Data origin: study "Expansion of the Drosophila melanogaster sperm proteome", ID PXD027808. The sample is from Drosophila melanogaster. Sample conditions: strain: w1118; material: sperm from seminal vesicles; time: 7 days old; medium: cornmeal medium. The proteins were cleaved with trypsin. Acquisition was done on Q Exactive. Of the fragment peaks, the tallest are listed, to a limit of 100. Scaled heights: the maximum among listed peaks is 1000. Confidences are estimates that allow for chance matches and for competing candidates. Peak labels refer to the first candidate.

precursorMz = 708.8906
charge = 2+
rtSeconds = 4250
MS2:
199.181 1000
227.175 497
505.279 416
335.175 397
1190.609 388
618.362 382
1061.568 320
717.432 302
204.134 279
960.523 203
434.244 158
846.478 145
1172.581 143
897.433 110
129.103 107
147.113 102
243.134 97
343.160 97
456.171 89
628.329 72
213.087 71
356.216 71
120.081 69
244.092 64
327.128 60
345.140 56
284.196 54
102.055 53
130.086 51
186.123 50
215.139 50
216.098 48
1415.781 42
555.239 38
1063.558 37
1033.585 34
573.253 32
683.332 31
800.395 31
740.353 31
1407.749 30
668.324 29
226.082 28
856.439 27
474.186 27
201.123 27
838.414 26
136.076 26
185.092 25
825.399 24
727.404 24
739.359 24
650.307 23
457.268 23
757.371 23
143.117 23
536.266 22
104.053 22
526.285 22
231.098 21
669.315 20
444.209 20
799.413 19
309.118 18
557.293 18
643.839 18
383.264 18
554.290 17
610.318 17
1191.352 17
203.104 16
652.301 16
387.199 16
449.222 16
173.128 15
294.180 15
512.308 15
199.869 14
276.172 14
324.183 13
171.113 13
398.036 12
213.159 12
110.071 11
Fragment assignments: 147.113 y(1) +K; 204.134 y(2) +G; 335.175 y(3) +M; 434.244 y(4) +V; 505.279 y(5) +A; 618.362 y(6) +I; 717.432 y(7) +V; 846.478 y(8) +E; 960.523 y(9) +N; 1061.568 y(10) +T; 1190.609 y(11) +E; 227.175 b(2) +LL; 356.216 b(3) +E; 457.268 b(4) +T; 799.413 b(7) +NEV; 129.103 y(1)-H2O; 130.086 y(1)-NH3; 186.123 y(2)-H2O; 1172.581 y(11)-H2O; 643.839 y(12)-NH3(2+); 554.290 b(5)-NH3; 683.332 b(6)-NH3; 199.181 a(2); 143.117 internal AV-CO; 171.113 internal AV; 203.104 internal ET-CO; 213.087 internal ET-H2O; 213.159 internal VI; 215.139 internal LE-CO; 216.098 internal TN; 226.082 internal NE-H2O; 231.098 internal ET; 243.134 internal LE; 244.092 internal NE; 284.196 internal VIA; 327.128 internal ETN-H2O; 343.160 internal NEV; 345.140 internal ETN; 383.264 internal VIAV; 444.209 internal TNEV; 474.186 internal ETNE; 102.055 imm(E); 104.053 imm(M)
Leading candidate: LLETNEVIAVMGK (confidence 0.99)
PTMs: none | Formula: C62H109N15O20S | Precursor mass error: -1.9 ppm | Share of listed intensity explained: 83% | Bond coverage: 11 of 12 | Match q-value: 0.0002 | Source protein: Dynein heavy chain at 16F (Dhc16F, Q9VWZ3) | Organism: Drosophila melanogaster | Order not fixed by the main ion series: none